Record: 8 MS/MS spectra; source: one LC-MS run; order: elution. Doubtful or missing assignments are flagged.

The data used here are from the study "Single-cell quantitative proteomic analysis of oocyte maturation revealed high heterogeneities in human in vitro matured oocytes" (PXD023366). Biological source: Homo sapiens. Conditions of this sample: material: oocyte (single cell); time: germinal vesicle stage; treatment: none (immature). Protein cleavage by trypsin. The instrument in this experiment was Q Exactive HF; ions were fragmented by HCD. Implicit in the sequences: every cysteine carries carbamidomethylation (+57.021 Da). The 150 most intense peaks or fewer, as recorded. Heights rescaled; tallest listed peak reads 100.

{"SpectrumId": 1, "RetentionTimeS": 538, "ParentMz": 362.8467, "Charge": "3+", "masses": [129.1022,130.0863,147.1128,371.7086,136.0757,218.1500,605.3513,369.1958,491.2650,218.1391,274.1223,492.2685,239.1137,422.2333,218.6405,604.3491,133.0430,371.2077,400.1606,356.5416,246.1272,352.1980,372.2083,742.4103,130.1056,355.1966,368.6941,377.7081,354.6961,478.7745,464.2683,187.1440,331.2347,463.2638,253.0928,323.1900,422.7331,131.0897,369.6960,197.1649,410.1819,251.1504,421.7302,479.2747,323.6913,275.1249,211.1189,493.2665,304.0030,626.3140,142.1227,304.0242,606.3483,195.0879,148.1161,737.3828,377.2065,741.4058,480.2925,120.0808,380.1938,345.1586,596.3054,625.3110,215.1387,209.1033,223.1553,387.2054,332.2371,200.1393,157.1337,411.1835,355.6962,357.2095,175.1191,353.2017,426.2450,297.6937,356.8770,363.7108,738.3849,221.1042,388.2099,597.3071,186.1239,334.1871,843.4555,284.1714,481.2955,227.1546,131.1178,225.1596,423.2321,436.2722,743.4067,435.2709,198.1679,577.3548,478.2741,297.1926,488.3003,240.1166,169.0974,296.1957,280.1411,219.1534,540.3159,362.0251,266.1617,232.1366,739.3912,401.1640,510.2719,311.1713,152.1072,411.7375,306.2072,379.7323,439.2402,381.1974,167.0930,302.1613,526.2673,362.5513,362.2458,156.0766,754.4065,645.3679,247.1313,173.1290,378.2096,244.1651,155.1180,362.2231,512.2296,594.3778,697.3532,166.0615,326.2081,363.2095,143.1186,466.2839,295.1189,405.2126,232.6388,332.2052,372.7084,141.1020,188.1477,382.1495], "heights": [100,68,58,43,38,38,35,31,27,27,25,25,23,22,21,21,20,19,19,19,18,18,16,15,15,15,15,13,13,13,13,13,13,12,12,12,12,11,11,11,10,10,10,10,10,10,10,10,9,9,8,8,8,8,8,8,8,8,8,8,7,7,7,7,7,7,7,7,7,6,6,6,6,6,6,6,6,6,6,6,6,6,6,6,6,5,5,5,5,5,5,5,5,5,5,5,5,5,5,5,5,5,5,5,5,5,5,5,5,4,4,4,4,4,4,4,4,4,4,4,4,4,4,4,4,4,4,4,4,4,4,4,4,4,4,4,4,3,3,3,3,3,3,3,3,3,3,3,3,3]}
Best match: DHFPYAAHK isolated at M+1, probability 0.95
Theoretical neutral mass: 1084.5090 Da | Bond coverage: 5 of 8 | Precursor neutral mass: 1085.518 Da (M+1 peak) | Residues the ladder does not order: D1-H2, P4-Y5
Annotated peaks: 147.11 (y1+), 284.17 (y2+), 426.25 (y4+), 253.09 (b2+), 400.16 (b3+), 129.10 (y1-H2O+), 130.09 (y1-NH3+), 266.16 (y2-H2O+), 382.15 (b3-H2O+), 120.08 (imm F), 136.08 (imm Y), 130.11 (y1-H2O+ isotope), 131.09 (y1-NH3+ isotope), 148.12 (y1+ isotope), 401.16 (b3+ isotope)

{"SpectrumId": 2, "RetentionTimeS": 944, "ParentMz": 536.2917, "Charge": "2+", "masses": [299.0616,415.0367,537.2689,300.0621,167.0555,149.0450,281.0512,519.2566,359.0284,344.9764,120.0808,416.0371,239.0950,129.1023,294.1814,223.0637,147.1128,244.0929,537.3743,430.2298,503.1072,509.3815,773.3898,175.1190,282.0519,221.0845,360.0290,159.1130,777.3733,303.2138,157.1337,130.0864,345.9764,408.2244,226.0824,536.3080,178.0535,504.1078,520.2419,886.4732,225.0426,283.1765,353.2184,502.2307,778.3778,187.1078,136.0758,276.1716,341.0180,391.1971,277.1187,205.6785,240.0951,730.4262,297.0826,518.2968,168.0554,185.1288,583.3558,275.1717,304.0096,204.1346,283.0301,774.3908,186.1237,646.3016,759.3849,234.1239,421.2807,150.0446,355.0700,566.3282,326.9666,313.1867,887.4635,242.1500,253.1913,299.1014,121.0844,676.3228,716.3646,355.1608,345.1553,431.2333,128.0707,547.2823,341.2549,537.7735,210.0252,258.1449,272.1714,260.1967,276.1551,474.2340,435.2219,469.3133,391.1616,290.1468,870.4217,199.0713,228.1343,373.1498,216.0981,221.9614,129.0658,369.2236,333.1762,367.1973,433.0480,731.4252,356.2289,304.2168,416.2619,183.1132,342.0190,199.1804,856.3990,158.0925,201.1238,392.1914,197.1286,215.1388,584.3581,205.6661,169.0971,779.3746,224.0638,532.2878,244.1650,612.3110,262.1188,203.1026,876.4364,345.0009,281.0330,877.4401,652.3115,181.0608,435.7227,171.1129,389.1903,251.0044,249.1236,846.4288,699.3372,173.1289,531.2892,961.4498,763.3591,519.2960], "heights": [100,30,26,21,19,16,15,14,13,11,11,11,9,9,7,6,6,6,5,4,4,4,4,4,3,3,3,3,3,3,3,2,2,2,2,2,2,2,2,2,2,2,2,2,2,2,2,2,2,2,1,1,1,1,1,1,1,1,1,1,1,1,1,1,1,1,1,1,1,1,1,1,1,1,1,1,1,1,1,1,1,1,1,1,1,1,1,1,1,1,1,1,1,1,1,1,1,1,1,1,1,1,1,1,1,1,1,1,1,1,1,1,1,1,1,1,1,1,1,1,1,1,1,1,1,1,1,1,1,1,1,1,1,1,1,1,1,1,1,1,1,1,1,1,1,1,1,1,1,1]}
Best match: QDALTLPEGK, probability 0.35; else ALQLSEPGKE, probability 0.25
More than one peptide fits the precursor and some of the fragments.
Precursor neutral mass: 1070.569 Da
Annotated peaks (first sequence): 147.11 (y1+), 204.13 (y2+), 333.18 (y3+), 430.23 (y4+), 244.09 (b2+), 129.10 (y1-H2O+), 130.09 (y1-NH3+), 186.12 (y2-H2O+), 187.11 (y2-NH3+), 226.08 (b2-H2O+), 216.10 (a2+), 431.23 (y4+ isotope)

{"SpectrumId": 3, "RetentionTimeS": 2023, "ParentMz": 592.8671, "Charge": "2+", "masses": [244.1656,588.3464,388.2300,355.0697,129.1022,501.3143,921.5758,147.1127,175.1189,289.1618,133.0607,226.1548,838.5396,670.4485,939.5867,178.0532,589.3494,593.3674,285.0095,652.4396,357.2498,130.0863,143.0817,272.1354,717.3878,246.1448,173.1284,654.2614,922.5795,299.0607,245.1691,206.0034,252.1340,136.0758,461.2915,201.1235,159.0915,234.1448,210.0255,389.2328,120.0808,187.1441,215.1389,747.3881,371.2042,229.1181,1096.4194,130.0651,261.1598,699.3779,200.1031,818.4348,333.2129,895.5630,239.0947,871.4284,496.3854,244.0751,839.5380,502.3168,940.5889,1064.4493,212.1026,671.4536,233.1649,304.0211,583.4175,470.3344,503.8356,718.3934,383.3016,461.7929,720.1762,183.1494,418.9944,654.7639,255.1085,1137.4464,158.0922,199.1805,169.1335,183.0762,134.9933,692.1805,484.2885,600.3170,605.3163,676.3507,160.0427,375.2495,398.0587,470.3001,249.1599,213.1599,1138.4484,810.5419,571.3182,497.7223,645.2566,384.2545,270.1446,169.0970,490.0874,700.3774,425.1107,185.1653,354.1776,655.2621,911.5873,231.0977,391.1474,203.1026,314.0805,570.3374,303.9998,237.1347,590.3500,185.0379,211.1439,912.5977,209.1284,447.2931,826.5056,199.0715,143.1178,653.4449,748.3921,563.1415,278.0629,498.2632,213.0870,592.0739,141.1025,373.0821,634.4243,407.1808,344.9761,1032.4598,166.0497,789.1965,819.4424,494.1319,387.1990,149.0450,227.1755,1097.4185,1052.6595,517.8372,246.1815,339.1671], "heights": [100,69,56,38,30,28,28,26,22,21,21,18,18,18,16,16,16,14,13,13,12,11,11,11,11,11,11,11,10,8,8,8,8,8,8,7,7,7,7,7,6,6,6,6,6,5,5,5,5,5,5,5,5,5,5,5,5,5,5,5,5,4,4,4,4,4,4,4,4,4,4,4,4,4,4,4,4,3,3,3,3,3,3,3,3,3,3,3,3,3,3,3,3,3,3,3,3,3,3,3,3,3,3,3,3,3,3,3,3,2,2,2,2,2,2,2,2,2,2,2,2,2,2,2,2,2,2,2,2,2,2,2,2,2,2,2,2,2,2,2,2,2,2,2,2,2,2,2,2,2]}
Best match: IMQ[Deamidated]QVLILPK isolated at M+1, probability 0.75; else IMQQVLILPK isolated at M+2, probability 0.10
The extra dalton could be deamidation or an isotope peak.
Precursor neutral mass: 1183.720 Da (M+1 peak)
Annotated peaks (first sequence): 147.11 (y1+), 244.17 (y2+), 357.25 (y3+), 470.33 (y4+), 583.42 (y5+), 810.54 (y7+), 939.59 (y8+), 470.30 (y8++), 129.10 (y1-H2O+), 130.09 (y1-NH3+), 226.15 (y2-H2O+), 245.17 (y2+ isotope), 940.59 (y8+ isotope)

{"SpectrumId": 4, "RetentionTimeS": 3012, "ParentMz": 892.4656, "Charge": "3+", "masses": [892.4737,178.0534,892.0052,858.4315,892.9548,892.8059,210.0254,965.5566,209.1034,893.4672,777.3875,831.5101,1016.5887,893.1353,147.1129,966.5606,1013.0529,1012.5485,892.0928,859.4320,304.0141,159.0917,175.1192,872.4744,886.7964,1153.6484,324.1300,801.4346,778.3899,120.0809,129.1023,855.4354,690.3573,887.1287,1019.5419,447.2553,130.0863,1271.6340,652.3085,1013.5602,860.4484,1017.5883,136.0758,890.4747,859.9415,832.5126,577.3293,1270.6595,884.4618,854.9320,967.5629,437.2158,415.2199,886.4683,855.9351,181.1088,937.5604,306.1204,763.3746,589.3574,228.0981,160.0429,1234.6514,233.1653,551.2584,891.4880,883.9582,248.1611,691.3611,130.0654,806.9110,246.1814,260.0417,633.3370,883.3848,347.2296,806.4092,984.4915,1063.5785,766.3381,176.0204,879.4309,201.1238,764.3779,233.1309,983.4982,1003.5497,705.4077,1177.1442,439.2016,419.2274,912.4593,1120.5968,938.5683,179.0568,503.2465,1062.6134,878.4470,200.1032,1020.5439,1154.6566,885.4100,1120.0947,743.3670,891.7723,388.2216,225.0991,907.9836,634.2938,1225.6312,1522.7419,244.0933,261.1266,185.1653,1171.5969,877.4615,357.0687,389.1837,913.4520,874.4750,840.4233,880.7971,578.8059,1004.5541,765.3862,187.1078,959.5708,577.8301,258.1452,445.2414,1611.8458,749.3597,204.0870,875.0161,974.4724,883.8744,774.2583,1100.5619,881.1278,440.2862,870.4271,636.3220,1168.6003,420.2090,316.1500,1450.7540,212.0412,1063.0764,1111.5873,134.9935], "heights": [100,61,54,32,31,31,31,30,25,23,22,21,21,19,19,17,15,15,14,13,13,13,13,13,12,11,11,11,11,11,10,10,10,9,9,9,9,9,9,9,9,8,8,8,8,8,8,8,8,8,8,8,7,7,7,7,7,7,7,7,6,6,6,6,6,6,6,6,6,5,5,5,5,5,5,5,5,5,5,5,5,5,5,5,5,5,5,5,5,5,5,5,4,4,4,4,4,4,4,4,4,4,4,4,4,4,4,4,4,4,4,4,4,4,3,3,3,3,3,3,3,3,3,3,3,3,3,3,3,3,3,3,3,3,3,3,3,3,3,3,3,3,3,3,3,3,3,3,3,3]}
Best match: HADINTPLTTSSGNLHGQPVSFLLR, probability 0.99
Theoretical neutral mass: 2674.3827 Da | Bond coverage: 12 of 24 | Precursor neutral mass: 2674.375 Da | Residues the ladder does not order: H1-A2, L8-T10, S11-L15, P19-L24
Annotated peaks: 175.12 (y1+), 831.51 (y7+), 959.57 (y8+), 1016.59 (y9+), 1153.65 (y10+), 577.33 (y10++), 1611.85 (y15+), 1012.55 (y19++), 1063.08 (y20++), 1120.09 (y21++), 209.10 (b2+), 324.13 (b3+), 437.22 (b4+), 551.26 (b5+), 652.31 (b6+), 749.36 (b7+), 1522.74 (b15+), 1003.55 (y19-H2O++), 1111.59 (y21-NH3++), 1225.63 (y23-NH3++), 306.12 (b3-H2O+), 634.29 (b6-H2O+), 181.11 (a2+), 886.47 (p-H2O+++), 892.47 (p+++), 120.08 (imm F), 577.83 (y10++ isotope), 832.51 (y7+ isotope), 886.80 (p-H2O+++ isotope), 887.13 (p-H2O+++ 2nd isotope), 892.81 (p+++ isotope), 893.14 (p+++ 2nd isotope), 893.47 (p+++ 3rd isotope), 1013.05 (y19++ isotope), 1013.56 (y19++ 2nd isotope), 1017.59 (y9+ isotope), 1063.58 (y20++ isotope), 1120.60 (y21++ isotope), 1154.66 (y10+ isotope)

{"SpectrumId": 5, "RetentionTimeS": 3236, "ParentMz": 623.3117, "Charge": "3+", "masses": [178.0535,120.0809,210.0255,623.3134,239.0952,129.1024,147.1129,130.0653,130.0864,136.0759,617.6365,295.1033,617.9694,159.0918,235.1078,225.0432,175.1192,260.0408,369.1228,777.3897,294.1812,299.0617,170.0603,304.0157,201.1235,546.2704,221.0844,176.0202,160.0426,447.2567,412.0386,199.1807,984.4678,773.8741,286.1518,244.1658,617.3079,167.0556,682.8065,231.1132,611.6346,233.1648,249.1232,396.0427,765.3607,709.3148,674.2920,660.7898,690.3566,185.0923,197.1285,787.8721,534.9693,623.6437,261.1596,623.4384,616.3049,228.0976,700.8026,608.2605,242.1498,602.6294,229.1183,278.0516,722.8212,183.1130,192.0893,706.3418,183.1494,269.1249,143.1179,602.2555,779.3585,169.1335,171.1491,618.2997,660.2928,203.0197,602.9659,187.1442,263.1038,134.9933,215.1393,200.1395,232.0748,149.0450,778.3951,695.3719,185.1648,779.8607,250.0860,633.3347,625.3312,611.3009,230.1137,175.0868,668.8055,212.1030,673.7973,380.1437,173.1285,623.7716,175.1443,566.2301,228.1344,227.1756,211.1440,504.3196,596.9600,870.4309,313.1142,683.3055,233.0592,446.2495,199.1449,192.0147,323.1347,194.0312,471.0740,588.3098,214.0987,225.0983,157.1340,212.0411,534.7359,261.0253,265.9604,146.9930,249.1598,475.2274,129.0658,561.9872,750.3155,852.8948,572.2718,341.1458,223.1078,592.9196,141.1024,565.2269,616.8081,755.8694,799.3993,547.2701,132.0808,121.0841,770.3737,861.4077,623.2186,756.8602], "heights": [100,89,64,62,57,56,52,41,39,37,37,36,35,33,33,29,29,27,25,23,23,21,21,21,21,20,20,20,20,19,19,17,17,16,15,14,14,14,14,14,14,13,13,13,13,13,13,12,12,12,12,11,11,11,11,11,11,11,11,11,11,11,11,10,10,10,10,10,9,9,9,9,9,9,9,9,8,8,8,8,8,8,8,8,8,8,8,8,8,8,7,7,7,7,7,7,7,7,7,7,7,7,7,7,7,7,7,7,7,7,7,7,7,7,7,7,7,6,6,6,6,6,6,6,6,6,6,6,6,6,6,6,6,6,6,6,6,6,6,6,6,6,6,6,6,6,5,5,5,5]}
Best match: none found
Precursor neutral mass: 1866.913 Da

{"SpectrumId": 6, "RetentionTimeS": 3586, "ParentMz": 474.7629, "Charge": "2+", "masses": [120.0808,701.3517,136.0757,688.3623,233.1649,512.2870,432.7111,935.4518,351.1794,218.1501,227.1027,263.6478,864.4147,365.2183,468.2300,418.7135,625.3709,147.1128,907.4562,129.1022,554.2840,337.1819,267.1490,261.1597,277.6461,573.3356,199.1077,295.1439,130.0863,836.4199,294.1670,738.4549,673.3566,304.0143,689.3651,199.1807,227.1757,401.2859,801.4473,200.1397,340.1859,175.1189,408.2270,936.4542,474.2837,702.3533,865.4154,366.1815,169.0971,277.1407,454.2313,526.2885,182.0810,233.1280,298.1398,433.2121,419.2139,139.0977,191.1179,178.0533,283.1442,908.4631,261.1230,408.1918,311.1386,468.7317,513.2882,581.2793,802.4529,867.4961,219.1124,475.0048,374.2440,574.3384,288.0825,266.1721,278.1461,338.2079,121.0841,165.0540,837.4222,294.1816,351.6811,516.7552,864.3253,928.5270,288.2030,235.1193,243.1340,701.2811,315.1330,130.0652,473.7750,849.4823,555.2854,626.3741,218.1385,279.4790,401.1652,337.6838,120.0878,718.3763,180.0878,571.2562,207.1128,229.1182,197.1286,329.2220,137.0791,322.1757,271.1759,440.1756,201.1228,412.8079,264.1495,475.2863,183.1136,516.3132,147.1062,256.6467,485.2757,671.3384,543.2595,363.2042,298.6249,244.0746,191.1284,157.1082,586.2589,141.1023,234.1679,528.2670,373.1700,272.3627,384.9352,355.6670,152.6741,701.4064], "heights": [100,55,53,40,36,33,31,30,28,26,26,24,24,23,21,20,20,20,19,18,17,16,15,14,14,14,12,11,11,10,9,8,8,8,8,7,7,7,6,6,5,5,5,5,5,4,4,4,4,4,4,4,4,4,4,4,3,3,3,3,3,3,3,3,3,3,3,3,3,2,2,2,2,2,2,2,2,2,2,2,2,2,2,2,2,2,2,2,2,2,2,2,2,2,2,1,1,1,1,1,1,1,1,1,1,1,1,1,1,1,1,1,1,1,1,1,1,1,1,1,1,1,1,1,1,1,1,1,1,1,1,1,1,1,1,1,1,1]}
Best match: FLDGDILR, probability 0.98
Theoretical neutral mass: 947.5076 Da | Bond coverage: 7 of 7 | Precursor neutral mass: 947.511 Da | Residues the ladder does not order: none
Annotated peaks: 175.12 (y1+), 288.20 (y2+), 401.29 (y3+), 516.31 (y4+), 573.34 (y5+), 688.36 (y6+), 801.45 (y7+), 261.16 (b2+), 157.11 (y1-H2O+), 271.18 (y2-NH3+), 671.34 (y6-NH3+), 233.16 (a2+), 288.08 (int. DGD), 401.17 (int. LDGD), 120.08 (imm F), 121.08 (imm F isotope), 234.17 (a2+ isotope), 574.34 (y5+ isotope), 689.37 (y6+ isotope), 802.45 (y7+ isotope)

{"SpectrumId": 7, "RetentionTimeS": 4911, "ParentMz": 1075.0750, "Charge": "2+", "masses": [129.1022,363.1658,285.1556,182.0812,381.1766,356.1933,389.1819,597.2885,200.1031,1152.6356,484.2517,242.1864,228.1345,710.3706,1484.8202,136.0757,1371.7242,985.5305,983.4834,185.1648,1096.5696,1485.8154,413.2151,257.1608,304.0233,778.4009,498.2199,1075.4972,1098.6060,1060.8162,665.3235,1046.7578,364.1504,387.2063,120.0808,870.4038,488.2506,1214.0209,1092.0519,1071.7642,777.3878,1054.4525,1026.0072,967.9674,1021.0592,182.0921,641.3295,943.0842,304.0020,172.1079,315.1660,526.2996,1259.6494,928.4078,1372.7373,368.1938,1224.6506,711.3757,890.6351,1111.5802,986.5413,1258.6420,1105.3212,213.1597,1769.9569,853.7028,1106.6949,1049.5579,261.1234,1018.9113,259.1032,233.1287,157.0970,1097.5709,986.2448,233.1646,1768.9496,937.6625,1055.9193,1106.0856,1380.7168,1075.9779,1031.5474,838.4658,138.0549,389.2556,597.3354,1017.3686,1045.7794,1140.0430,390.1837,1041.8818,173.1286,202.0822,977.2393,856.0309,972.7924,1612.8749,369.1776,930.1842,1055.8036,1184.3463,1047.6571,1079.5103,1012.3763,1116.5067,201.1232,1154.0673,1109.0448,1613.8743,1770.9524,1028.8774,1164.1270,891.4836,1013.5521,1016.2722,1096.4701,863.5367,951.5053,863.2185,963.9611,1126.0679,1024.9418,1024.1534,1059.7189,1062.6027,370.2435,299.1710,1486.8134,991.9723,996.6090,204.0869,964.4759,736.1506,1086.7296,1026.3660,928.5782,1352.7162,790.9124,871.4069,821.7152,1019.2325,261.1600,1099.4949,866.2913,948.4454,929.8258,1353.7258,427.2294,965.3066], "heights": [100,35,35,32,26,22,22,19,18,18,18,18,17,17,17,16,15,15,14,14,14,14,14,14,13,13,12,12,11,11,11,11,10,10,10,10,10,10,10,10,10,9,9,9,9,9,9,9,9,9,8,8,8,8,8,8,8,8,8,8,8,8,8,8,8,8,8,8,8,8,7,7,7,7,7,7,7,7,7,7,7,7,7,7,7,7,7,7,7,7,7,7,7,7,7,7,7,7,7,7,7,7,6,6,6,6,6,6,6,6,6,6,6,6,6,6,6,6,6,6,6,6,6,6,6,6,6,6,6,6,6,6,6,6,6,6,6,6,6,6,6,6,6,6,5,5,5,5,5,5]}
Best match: FLKPPSSEVLCILGAGVQAY, probability 0.90
Theoretical neutral mass: 2148.1289 Da | Bond coverage: 10 of 19 | Precursor neutral mass: 2148.135 Da | Residues the ladder does not order: F1-L2, P4-V9, G14-A15, G16-V17, Q18-A19
Annotated peaks: 182.08 (y1+), 381.18 (y3+), 665.32 (y7+), 778.40 (y8+), 891.48 (y9+), 261.16 (b2+), 389.26 (b3+), 985.53 (b9+), 1098.61 (b10+), 1258.64 (b11+), 1371.72 (b12+), 1484.82 (b13+), 1612.87 (b15+), 1768.95 (b17+), 363.17 (y3-H2O+), 364.15 (y3-NH3+), 233.16 (a2+), 120.08 (imm F), 136.08 (imm Y), 986.54 (b9+ isotope), 1259.65 (b11+ isotope), 1372.74 (b12+ isotope), 1485.82 (b13+ isotope), 1486.81 (b13+ 2nd isotope), 1613.87 (b15+ isotope), 1769.96 (b17+ isotope), 1770.95 (b17+ 2nd isotope)

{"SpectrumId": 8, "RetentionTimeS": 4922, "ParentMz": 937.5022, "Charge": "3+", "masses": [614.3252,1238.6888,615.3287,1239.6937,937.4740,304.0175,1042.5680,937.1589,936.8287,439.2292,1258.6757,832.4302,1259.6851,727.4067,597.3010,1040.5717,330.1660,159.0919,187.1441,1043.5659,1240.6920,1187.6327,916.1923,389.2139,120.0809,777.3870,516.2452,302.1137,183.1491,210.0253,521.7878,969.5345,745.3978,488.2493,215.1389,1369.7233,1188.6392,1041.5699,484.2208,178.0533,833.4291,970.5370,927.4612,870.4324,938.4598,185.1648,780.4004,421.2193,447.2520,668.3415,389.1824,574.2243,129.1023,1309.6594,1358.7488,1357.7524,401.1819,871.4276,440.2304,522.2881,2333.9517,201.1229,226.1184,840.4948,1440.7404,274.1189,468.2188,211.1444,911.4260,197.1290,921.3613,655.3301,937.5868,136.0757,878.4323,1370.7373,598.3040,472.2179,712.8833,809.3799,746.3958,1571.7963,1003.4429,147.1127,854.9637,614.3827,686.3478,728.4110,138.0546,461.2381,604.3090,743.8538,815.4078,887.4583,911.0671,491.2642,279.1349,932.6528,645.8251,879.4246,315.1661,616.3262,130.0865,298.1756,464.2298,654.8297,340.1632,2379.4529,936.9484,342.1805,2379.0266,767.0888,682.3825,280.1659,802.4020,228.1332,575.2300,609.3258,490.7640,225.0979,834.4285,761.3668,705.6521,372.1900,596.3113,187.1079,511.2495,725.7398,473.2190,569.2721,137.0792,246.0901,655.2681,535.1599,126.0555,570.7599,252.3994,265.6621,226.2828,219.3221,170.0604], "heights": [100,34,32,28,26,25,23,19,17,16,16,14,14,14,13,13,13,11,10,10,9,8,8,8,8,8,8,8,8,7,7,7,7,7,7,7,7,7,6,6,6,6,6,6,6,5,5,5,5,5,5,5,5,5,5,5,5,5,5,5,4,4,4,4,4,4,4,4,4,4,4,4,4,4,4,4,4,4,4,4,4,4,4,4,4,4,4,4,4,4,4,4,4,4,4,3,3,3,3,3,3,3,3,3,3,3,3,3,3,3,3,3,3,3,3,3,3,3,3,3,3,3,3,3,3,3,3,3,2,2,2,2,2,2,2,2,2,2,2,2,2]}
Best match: HSTIPPFLSSSATLMPVPISPPFTQR isolated at M+2, probability 0.90
Theoretical neutral mass: 2807.4680 Da | Bond coverage: 10 of 25 | Precursor neutral mass: 2809.485 Da (M+2 peak) | Residues the ladder does not order: H1-S2, T3-I4, P5-F7, S10-L14, P16-V17, P18-I19, P21-R26
Annotated peaks: 745.40 (y6+), 832.43 (y7+), 1042.57 (y9+), 521.79 (y9++), 1238.69 (y11+), 1369.72 (y12+), 225.10 (b2+), 439.23 (b4+), 780.40 (b7+), 447.25 (b8++), 490.76 (b9++), 815.41 (y7-NH3+), 421.22 (b4-H2O+), 604.31 (b12-H2O++), 654.83 (b13-H2O++), 936.83 (p+++), 280.17 (int. PIS-H2O), 298.18 (int. PIS), 342.18 (int. PPF), 120.08 (imm F), 440.23 (b4+ isotope), 491.26 (b9++ isotope), 522.29 (y9++ isotope), 655.33 (b13-H2O++ isotope), 746.40 (y6+ isotope), 833.43 (y7+ isotope), 834.43 (y7+ 2nd isotope), 937.16 (p+++ isotope), 1043.57 (y9+ isotope), 1239.69 (y11+ isotope), 1240.69 (y11+ 2nd isotope), 1370.74 (y12+ isotope)